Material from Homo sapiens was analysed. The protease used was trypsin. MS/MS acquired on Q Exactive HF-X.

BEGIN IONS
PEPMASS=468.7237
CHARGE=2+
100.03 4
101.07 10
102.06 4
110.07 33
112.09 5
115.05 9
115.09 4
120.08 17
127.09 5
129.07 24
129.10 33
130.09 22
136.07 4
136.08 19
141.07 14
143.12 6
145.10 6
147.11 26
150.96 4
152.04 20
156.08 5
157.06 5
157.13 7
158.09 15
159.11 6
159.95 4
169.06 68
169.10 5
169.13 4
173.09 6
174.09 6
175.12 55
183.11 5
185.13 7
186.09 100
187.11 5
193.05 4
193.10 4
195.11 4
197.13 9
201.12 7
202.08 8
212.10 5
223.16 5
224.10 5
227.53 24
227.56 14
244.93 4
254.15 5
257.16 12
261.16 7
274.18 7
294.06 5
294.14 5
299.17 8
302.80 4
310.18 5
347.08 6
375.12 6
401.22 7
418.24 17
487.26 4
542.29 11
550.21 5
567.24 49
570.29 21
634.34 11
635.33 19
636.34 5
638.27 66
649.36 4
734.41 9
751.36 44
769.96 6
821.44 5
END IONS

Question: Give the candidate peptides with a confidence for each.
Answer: GQLAC(+45.99)GSVR - 99%

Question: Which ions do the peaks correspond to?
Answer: 186.09 (b2); 169.06 (b2-NH3); 638.27 (y6); 175.12 (y1); 567.24 (y5); 751.36 (y7); 418.24 (y4); 158.09 (a2); 257.16 (y2-NH3); 101.07 (imm. Q); 299.17 (b3); 401.22 (y4-NH3); 157.13 (internal LA-CO); 185.13 (internal LA); 274.18 (y2); 159.11 (internal SV-CO); 550.21 (y5-NH3); 112.09 (imm. R-NH3); 187.11 (internal SV); 294.06 (internal C(+45.99)GS); 169.10 (internal SV-H2O)

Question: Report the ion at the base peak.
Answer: Assignment for m/z 186.09: b2, i.e. the first 2 residues (GQ), charge 1+.

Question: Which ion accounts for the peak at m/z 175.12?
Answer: m/z 175.12 is labelled y1, which refers to the last residue (R), charge 1+.

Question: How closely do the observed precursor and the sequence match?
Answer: Taking 468.7231 as the calculated m/z, the error equals +1.2 ppm.

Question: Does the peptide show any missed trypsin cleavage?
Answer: No, none.